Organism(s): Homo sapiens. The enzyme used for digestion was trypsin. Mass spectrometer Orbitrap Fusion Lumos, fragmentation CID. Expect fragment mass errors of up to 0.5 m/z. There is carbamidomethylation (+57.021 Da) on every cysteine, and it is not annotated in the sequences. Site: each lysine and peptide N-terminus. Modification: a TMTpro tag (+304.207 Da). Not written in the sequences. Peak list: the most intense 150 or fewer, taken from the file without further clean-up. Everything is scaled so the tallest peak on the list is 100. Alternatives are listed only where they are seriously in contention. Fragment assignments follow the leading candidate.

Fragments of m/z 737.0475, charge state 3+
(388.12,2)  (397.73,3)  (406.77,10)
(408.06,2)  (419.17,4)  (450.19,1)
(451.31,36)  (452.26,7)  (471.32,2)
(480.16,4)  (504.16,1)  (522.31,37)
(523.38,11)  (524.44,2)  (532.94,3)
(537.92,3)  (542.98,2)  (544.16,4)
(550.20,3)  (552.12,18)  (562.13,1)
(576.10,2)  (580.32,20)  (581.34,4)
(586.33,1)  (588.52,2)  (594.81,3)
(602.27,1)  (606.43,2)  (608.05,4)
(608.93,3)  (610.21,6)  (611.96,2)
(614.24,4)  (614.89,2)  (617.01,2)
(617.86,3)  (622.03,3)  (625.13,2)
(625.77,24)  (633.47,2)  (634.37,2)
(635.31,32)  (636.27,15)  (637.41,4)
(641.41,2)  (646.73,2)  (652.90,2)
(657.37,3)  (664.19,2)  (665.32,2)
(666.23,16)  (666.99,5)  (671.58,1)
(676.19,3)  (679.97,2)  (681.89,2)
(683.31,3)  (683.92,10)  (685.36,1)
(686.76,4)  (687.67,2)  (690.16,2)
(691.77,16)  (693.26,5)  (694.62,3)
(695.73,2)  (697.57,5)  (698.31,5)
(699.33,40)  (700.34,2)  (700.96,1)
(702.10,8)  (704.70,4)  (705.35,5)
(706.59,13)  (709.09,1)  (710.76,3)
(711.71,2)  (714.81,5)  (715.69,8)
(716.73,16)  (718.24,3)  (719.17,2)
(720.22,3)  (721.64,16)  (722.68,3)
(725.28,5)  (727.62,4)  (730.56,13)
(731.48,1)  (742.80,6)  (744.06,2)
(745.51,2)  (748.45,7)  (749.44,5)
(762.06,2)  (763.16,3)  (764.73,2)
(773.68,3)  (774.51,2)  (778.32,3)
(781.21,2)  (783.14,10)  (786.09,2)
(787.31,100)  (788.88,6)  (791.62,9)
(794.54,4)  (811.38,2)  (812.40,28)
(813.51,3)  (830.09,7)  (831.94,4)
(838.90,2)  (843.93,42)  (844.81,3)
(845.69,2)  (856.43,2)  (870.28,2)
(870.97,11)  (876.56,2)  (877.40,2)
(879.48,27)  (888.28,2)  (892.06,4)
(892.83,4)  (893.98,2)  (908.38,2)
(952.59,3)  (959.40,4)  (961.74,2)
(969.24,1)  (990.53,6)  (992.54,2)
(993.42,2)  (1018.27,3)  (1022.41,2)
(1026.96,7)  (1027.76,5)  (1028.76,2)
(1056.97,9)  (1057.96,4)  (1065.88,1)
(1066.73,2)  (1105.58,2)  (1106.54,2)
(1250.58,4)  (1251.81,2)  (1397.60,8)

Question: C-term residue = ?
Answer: Lysine, i.e. K.

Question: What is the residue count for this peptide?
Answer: 13 residues.

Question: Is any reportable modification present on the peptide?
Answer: No reportable modification.

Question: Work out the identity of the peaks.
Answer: y1 +K (451.31) | y4 +PTY (812.40) | y4++ (406.77) | b6 (990.53) | b8 +PY (1250.58) | b8++ (625.77) | b9 +F (1397.60) | b9++ (699.33) | y10-H2O++ (787.31) | b12-H2O++ (870.97) | y1 isotope (452.26) | y4 isotope (813.51)

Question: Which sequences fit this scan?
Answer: DTPEENPYFPTYK
Confidence: 99%
Lower-ranked matches: none

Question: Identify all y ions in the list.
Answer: y1 and y4.

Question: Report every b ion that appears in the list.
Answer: b6, b8 and b9.